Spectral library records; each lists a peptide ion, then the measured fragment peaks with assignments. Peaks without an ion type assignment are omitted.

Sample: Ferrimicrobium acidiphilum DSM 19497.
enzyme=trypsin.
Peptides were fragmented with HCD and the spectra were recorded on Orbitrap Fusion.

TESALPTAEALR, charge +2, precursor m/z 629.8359
[
175.119 = 1 = y1
203.103 = 9 = a2
231.098 = 12 = b2
272.161 = 2 = int. SAL
300.120 = 4 = b3-18
318.130 = 4 = b3
359.241 = 1 = y3
371.157 = 12 = b4-18
379.214 = 5 = y7^2+
389.167 = 9 = b4
435.756 = 1 = y8^2+
474.257 = 5 = a5
484.241 = 8 = b5-18
502.252 = 5 = b5
559.319 = 1 = y5
620.831 = 2 = prec-18^2+
660.367 = 2 = y6
739.413 = 1 = y7-18
740.400 = 1 = y7-17
757.421 = 100 = y7
870.505 = 12 = y8
941.541 = 6 = y9
1028.573 = 26 = y10
]
Match confidence: firm

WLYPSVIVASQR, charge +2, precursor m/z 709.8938
[
136.075 = 3 = immonium Y
159.091 = 2 = immonium W
272.176 = 26 = a2
300.171 = 36 = b2
461.245 = 5 = y4
463.237 = 9 = b3
478.781 = 14 = y9^2+
560.313 = 36 = y5
673.401 = 9 = y6
700.878 = 4 = prec-18^2+
772.469 = 4 = y7
859.495 = 10 = y8
956.553 = 100 = y9
1119.616 = 34 = y10
1232.694 = 4 = y11
]
Match confidence: firm